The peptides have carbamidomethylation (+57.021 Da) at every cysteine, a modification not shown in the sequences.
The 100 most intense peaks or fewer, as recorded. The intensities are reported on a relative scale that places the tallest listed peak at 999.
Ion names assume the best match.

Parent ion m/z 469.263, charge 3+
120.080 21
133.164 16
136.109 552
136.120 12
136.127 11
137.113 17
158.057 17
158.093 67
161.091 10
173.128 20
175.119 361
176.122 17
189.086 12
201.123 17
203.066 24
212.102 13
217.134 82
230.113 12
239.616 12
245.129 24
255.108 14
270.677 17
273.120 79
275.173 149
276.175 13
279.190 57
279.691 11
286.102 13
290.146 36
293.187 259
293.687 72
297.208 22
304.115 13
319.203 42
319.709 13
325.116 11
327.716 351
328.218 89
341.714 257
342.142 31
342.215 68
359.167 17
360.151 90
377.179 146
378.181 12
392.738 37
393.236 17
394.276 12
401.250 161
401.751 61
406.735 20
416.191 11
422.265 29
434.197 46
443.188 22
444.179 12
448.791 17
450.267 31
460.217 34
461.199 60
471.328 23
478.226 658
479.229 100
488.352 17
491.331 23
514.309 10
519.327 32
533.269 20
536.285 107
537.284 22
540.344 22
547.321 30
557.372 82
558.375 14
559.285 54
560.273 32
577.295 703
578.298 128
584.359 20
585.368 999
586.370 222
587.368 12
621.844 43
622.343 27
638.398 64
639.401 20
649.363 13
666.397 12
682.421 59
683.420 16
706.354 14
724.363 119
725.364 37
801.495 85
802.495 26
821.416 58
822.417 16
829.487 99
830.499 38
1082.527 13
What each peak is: 120.080 imm(F); 136.109 a1; 137.113 a1 isotope; 158.093 y1-NH3; 161.091 int TS-CO; 173.128 int VT-CO; 175.119 y1; 176.122 y1 isotope; 189.086 int TS; 201.123 int VT; 203.066 int SD; 212.102 int NP; 217.134 int PF-CO; 239.616 y4++; 245.129 int PF; 273.120 y2-NH3; 286.102 int TSD-H2O; 290.146 y2; 293.187 b4++; 293.687 b4++ isotope; 304.115 int TSD; 341.714 b5++; 342.215 b5++ isotope; 359.167 y3-H2O; 360.151 y3-NH3; 377.179 y3; 378.181 y3 isotope; 406.735 b6-NH3++; 460.217 y4-H2O; 461.199 y4-NH3; 471.328 b3; 478.226 y4; 479.229 y4 isotope; 519.327 int K(me2+4)FNP; 557.372 a4; 558.375 a4 isotope; 559.285 y5-H2O; 560.273 y5-NH3; 577.295 y5; 578.298 y5 isotope; 585.368 b4; 586.370 b4 isotope; 621.844 y10++; 622.343 y10++ isotope; 682.421 b5; 683.420 b5 isotope; 706.354 y6-H2O; 724.363 y6; 725.364 y6 isotope; 801.495 a6; 802.495 a6 isotope; 821.416 y7; 822.417 y7 isotope; 829.487 b6; 1082.527 y9
Peptide candidates:
  (me2+4)-MK(me2+4)FNPFVTSDR 0.90
Calculated monoisotopic mass: 1404.7675 Da | Share of listed intensity explained: 77% | Bonds covered: 10 of 10 | Observed mass: 1404.767 Da

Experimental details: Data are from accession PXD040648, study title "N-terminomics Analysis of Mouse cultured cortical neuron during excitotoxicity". In terms of species, the sample is from Mus musculus. Recorded for this sample: strain: C57BL/6; material: primary cortical neurons (embryonic, 7 days in vitro); medium: neurobasal medium with B27; extract: N-terminal peptide enrichment (TAILS); fraction: fraction 2. The peptides result from digestion with trypsin. The peptide ions were fragmented by HCD; the mass spectrometer was LTQ Orbitrap.